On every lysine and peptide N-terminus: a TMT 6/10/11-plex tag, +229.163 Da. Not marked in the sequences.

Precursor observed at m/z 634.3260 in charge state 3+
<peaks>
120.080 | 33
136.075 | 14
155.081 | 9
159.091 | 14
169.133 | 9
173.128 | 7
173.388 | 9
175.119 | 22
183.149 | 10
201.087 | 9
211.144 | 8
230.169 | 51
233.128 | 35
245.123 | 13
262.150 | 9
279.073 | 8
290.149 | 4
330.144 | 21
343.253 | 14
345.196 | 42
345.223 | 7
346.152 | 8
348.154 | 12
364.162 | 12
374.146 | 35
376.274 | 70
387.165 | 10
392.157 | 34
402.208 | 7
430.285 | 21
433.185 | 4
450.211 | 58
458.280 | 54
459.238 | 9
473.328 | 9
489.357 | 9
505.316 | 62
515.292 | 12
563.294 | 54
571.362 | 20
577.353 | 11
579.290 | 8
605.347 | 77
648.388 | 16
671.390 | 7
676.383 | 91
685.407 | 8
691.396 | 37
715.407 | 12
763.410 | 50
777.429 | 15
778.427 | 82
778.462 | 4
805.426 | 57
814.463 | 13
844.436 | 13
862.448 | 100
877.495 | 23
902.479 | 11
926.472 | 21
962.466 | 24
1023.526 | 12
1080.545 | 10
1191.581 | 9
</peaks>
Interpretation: DIFAEGP[Oxidation]YSLLGMSR - confident, 98%
PTMs: oxidation on P7; Molecular formula: C82[13C]4H134N19[15N]O26S; Calculated mass: 1899.9603 Da; Precursor mass error: -2.2 ppm; Intensity explained: 56%; Backbone bonds with an ion: 12 of 14; Measured neutral mass: 1899.956 Da; Stretches of unproven order: S9-L10, G12-M13
What each peak is: 120.080 = imm F; 136.075 = imm Y; 175.119 = y1; 201.087 = int AE; 230.169 = whole tag; 245.123 = y2-NH3; 262.150 = y2; 330.144 = int FAE-H2O; 345.196 = b1; 348.154 = int FAE; 430.285 = a2; 433.185 = y4-NH3; 450.211 = y4; 458.280 = b2; 563.294 = y5; 577.353 = a3; 605.347 = b3; 648.388 = a4; 676.383 = b4; 763.410 = y7; 777.429 = a5; 805.426 = b5; 844.436 = b6-H2O; 862.448 = b6; 926.472 = y8

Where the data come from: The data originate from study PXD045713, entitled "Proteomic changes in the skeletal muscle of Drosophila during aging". In terms of species, the sample is from Drosophila melanogaster. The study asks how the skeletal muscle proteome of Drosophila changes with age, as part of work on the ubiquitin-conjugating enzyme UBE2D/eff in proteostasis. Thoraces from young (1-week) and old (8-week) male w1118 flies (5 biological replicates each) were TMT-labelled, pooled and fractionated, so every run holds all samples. Proteins were digested with trypsin. Data were collected with HCD fragmentation on Orbitrap Fusion.